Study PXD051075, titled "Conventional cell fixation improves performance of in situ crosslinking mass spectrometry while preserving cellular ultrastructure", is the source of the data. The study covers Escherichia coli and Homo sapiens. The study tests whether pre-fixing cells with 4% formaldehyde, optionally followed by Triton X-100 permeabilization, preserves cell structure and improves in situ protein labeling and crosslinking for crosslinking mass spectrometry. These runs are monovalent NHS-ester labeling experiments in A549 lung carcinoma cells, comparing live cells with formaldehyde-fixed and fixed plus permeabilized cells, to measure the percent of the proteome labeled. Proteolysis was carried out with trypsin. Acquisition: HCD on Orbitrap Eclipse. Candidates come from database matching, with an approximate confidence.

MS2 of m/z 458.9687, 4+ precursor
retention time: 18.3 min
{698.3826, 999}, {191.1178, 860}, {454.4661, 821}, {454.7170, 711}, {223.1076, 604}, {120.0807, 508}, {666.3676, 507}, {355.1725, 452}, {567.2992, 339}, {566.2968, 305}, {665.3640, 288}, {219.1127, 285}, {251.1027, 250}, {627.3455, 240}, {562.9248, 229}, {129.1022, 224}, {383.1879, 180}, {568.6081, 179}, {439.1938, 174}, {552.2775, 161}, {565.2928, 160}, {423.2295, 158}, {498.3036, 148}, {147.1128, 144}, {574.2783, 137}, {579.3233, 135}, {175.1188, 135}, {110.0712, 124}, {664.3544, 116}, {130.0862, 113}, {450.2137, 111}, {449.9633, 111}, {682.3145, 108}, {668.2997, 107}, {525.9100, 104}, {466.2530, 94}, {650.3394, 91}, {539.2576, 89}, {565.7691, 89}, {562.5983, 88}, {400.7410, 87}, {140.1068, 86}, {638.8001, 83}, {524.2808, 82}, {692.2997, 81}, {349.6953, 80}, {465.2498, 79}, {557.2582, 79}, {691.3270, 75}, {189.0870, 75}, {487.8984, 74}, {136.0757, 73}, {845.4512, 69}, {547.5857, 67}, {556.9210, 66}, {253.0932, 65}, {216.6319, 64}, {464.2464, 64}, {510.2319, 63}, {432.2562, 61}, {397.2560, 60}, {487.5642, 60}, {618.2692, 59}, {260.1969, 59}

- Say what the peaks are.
  147.1128 [y1 +K]; 432.2562 [y3 +RE]; 216.6319 [y3++]; 574.2783 [y8++]; 383.1879 [y8+++]; 638.8001 [y9++ +E]; 682.3145 [y10++ +S]; 487.5642 [y11+++ +P]; 568.6081 [y13+++ +SR]; 562.9248 [b13+++]; 129.1022 [y1-H2O]; 130.0862 [y1-NH3]; 565.7691 [y8-NH3++]; 355.1725 [b3-H2O]; 539.2576 [b5-H2O]; 668.2997 [b6-H2O]; 692.2997 [b11-H2O++]; 189.0870 [a2]; 454.4661 [parent-H2O++++]; 454.7170 [parent-NH3++++]; 487.8984 [y11+++ isotope]

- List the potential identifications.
  ESRPSEEREWDREK
Probability: 0.99
Further peaks fit a co-eluting peptide: AFAETHIK/2 at m/z 458.75, with 219.1127 [b2]; 260.1969 [y2]; 397.2560 [y3]; 498.3036 [y4]; 627.3455 [y5]; 698.3826 [y6]; 845.4512 [y7]